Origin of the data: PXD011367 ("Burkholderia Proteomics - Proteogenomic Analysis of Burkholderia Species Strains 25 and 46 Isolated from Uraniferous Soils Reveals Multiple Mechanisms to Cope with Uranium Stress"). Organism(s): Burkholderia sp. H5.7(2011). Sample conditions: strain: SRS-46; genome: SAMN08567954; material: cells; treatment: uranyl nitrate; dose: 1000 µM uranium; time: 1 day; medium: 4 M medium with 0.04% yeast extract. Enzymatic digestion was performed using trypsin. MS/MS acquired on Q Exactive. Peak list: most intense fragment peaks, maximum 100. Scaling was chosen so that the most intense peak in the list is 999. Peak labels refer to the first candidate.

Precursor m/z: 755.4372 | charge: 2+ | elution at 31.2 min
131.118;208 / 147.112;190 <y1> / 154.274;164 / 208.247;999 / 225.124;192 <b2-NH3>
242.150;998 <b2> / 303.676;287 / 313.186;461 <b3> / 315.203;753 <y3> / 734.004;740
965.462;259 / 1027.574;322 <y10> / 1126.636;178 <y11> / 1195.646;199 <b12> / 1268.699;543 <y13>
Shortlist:
1. LQAAVDEGKVLAPAK | 90%